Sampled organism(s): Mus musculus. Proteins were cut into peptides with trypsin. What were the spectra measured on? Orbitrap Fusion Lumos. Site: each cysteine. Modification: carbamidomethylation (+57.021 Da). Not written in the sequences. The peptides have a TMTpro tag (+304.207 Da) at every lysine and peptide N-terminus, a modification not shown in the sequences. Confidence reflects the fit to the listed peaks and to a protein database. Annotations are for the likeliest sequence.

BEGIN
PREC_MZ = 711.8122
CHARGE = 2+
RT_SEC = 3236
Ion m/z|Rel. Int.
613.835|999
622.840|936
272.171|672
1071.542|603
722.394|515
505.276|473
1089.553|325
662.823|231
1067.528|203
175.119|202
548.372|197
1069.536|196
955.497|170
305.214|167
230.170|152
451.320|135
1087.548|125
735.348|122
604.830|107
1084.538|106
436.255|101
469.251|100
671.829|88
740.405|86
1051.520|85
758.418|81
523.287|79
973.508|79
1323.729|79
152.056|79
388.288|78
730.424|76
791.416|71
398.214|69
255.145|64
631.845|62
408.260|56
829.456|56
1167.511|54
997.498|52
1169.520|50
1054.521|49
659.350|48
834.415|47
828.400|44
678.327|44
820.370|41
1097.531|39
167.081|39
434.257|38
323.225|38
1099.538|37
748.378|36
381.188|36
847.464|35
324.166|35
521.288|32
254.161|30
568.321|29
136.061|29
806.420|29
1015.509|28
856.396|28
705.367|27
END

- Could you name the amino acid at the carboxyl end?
  R = arginine.

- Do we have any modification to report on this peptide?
  Reportable modification: yes; phosphorylation on S2 and phosphorylation on S8.

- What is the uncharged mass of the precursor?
  By the relation M = (m/z − 1.00728) × 2, M is 1421.610 Da.

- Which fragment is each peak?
  272.171 (y2), 722.394 (y8-H3PO4), 505.276 (b2-H3PO4), 662.823 (prec-H3PO4 2+), 175.119 (y1), 305.214 (intact tag), 436.255 (b1), 469.251 (y5-H3PO4), 758.418 (b5-H3PO4), 398.214 (y4-H3PO4), 255.145 (y2-NH3), 408.260 (a1), 829.456 (b6-H3PO4), 659.350 (b4-H3PO4), 828.400 (a5), 820.370 (y8), 254.161 (y2-H2O), 568.321 (y6-H3PO4), 856.396 (b5)

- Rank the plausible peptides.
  {"MS[+79.9663]PGVAGS[+79.9663]PR": "99%"}

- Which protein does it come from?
  Nuclear receptor coactivator 2 (Ncoa2, Q61026), residues 492 to 501.

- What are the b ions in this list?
  b1 and b5.

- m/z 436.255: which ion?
  Peak m/z 436.255 -> b1: the first residue (M), charge 1+.